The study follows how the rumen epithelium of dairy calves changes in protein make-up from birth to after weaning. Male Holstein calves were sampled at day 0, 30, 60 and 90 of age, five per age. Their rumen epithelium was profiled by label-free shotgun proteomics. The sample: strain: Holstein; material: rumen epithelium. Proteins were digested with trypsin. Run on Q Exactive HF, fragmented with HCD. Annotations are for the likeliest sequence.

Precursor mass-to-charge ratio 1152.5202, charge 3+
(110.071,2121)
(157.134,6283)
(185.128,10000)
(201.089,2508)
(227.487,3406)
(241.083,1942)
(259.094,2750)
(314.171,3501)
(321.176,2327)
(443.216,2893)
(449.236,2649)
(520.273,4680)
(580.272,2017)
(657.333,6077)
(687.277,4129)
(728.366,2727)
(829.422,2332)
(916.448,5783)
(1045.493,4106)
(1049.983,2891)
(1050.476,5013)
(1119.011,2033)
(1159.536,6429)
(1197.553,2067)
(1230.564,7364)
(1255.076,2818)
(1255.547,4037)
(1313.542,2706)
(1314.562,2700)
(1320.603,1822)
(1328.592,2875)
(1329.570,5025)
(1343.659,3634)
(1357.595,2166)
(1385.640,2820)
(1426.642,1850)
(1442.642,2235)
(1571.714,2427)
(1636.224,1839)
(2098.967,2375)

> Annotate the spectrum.
mz,ion
185.128,b2
1230.564,y12
1159.536,y11
157.134,a2
657.333,y6
916.448,y9
1050.476,y20 2+ isotope
520.273,y5
687.277,b6
1045.493,y10
1343.659,y13
314.171,b3
443.216,b4
1049.983,y20 2+
1328.592,y25 2+
1255.076,y24 2+
259.094,int EE
728.366,y7
449.236,y4
201.089,int AE
1571.714,y29 2+
2098.967,y20
829.422,y8
321.176,y3
1442.642,y27 2+
1357.595,b12
110.071,imm. H
1197.553,y23 2+
580.272,y11 2+
241.083,int EE-H2O
1636.224,y30 2+

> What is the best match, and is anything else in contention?
- LAEEEDLFDSAHPEEGDLDLANESTAHAQSSK, probability 99%